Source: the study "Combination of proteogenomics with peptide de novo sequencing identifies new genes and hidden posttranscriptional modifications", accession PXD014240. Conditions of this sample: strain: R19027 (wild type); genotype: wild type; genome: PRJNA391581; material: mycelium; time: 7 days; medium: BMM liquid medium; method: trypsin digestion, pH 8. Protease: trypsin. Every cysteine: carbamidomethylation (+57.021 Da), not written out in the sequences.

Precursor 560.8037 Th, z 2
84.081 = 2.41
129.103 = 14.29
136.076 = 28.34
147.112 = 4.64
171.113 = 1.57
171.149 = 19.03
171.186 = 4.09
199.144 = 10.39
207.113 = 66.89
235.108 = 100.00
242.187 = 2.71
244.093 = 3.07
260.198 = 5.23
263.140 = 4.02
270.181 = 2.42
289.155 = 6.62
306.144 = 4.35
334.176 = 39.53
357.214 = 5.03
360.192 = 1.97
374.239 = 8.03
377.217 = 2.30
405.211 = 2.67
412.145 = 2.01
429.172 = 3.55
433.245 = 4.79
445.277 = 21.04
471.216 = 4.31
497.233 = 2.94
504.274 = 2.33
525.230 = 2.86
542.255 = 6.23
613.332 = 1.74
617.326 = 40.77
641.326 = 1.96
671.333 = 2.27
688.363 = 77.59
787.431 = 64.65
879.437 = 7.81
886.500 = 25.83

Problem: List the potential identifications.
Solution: {"AYVVAGDANLK": "99%"}

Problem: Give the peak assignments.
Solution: 84.08 immonium K-NH3 | 129.10 y1-H2O | 136.08 immonium Y | 147.11 y1 | 171.11 int(VA) | 171.15 int(VV-CO) | 199.14 int(VV) | 207.11 a2 | 235.11 b2 | 242.19 y2-H2O | 244.09 int(AGD) | 260.20 y2 | 263.14 int(YV) | 270.18 int(VVA) | 334.18 b3 | 357.21 y3-NH3 | 374.24 y3 | 433.25 b4 | 445.28 y4 | 617.33 y6 | 671.33 y7-NH3 | 688.36 y7 | 787.43 y8 | 886.50 y9

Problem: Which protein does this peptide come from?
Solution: Uncharacterized protein (SMACR_09294, A0A8S9A126), residues 498 to 508.